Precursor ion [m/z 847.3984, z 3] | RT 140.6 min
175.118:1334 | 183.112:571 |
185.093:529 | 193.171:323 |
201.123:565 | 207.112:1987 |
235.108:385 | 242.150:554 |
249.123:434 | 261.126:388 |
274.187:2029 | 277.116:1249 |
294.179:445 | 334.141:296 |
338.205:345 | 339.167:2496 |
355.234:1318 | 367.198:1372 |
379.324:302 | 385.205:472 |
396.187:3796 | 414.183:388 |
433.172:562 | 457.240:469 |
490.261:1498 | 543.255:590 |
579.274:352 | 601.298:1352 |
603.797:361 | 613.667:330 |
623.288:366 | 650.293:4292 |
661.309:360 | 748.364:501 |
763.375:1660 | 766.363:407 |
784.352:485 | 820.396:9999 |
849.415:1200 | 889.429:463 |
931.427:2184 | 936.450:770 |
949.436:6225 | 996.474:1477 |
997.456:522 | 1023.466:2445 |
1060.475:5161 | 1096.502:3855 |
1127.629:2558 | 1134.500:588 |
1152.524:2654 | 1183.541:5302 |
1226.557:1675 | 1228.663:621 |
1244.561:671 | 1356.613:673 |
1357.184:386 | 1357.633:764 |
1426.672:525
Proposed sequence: GDIM[Oxidation]ITHFEPSISFEGLC[Carbamidomethyl]SEVR
Probability correct: 0.99
Calculated monoisotopic mass: 2539.1723 Da
Mass error: +0.4 ppm
Intensity explained: 67%
Cleavages seen: 15 of 21
Protein: Protein kinase C iota type (Prkci, Q62074)
Residues: 34-55
Taxon: Mus musculus
Neutral mass: 2539.173 Da
Residues whose order the peaks leave open: G1-M4, I5-H7, S19-E20
Interpreted peaks:
175.118 → y1+
274.187 → y2+
490.261 → y4+
650.293 → y5+
763.375 → y6+
820.396 → y7+
949.436 → y8+
1096.502 → y9+
1183.541 → y10+
433.172 → b4+
784.352 → b7+
931.427 → b8+
1060.475 → b9+
579.274 → b10++
1244.561 → b11+
1357.633 → b12+
766.363 → b7-H2O+
996.474 → b9-CH4SO+
1226.557 → b11-H2O+
1426.672 → b13-H2O+
183.112 → internal-SI-H2O
185.093 → internal-PS
201.123 → internal-SI
207.112 → internal-SF-CO
235.108 → internal-SF
249.123 → internal-FE-CO
261.126 → internal-IM[Oxidation]
277.116 → internal-FE
334.141 → internal-FEG
385.205 → internal-PSIS

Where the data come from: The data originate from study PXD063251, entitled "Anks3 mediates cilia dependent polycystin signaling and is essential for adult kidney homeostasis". Source organism: Mus musculus. The sample: strain: Pkd1 flox/flox; Pax8rtTA; TetOCre; material: primary kidney cell culture; extract: anti-Anks3 immunoprecipitate, 75 kDa gel band. The digestion used trypsin. The spectra were recorded on Q Exactive Plus.